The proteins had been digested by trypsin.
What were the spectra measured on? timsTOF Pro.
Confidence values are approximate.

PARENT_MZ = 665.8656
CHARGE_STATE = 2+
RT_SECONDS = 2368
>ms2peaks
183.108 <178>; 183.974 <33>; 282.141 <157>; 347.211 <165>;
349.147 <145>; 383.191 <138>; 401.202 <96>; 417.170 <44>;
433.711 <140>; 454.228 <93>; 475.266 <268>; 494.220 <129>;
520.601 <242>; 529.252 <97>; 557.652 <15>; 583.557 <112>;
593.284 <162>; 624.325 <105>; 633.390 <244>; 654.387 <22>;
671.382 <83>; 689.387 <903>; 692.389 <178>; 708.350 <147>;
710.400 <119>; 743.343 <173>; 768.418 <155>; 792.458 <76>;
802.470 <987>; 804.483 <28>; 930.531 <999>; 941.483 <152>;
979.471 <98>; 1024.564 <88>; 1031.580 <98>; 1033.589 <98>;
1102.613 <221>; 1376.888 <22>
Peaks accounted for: 475.266 (y_4), 689.387 (y_6), 802.470 (y_7), 930.531 (y_8), 1031.580 (y_9), 1102.613 (y_10), 401.202 (b_4), 529.252 (b_5), 671.382 (y_6-H2O), 282.141 (b_3-H2O), 383.191 (b_4-H2O), 624.325 (b_6-H2O)
Candidates, best first:
* EVATQLTLQTAR, probability 99%
Modifications: none; Elemental formula: C56H99N17O20; Calculated monoisotopic mass: 1329.7252 Da; Error: -6.4 ppm; Share of listed intensity explained: 58%; Neutral mass: 1329.717 Da